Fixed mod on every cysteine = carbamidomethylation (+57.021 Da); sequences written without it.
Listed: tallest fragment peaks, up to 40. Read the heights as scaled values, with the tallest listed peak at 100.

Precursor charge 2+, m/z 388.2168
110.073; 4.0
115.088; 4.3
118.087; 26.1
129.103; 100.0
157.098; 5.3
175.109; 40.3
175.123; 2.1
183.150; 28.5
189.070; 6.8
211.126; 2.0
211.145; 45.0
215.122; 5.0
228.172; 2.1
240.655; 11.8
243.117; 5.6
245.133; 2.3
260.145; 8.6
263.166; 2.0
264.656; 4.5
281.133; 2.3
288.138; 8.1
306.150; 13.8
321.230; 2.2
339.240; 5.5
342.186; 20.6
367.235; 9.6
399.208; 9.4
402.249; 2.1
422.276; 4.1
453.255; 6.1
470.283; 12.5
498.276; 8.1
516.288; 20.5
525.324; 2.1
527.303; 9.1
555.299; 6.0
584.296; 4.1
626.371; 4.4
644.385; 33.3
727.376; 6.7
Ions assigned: 118.087 = y1 | 157.098 = y2-H2O | 175.109 = y2 | 243.117 = b2-NH3 | 260.145 = b2 | 288.138 = y3-H2O | 306.150 = y3 | 339.240 = internal-KPL | 342.186 = internal-PLM | 399.208 = internal-PLMG | 453.255 = b4-NH3 | 470.283 = b4 | 516.288 = y5 | 584.296 = b5-NH3 | 644.385 = y6
Sequences that fit: {"MKPLMGV": "99%"}
Modified residues: none; Calculated monoisotopic mass: 774.4132 Da; Explained intensity: 44%; Bond coverage: 5 of 6; Organism: Homo sapiens

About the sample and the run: The sample was obtained from Homo sapiens. Tandem mass spectra were obtained by HCD.